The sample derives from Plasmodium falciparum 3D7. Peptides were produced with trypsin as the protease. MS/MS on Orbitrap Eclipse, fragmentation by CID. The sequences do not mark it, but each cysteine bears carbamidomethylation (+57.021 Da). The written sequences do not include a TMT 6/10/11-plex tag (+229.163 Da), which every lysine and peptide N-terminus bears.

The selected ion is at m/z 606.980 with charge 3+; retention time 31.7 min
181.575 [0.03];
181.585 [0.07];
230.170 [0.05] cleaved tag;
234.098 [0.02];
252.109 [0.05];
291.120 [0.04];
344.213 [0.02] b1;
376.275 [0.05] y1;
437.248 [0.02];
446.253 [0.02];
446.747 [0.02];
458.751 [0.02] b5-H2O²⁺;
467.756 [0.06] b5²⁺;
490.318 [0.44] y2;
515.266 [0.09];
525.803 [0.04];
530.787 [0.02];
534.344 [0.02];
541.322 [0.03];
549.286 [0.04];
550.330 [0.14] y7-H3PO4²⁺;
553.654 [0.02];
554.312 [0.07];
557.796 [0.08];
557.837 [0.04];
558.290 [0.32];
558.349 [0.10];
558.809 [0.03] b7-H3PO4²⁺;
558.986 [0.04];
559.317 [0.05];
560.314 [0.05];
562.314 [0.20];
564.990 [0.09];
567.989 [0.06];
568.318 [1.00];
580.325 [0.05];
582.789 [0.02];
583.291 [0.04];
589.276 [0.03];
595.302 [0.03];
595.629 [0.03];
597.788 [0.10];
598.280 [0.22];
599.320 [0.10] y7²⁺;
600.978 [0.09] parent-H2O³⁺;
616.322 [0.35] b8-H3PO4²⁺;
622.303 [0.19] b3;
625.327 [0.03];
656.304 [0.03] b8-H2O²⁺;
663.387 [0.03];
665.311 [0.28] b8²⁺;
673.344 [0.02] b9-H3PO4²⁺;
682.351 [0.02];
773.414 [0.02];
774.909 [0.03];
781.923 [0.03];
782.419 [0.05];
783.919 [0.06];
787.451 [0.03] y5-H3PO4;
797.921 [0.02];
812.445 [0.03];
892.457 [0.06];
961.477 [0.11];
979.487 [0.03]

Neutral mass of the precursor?
Evaluating 3 × (m/z − 1.00728) gives 1817.918 Da.

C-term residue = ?
It is lysine (K).

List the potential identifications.
NYDRRS(ph)IDNK
Posterior probability: 99%

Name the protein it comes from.
Transformer-2 protein homolog beta, putative (PF3D7_1002400.1, Q8IK12), residues 177 to 186 (not unique: other genes encoding it, 1).

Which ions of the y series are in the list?
y1, y2 and y7.

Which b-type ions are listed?
b1, b3, b5 and b8.

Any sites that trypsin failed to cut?
Uncut after R4 and R5; total 2.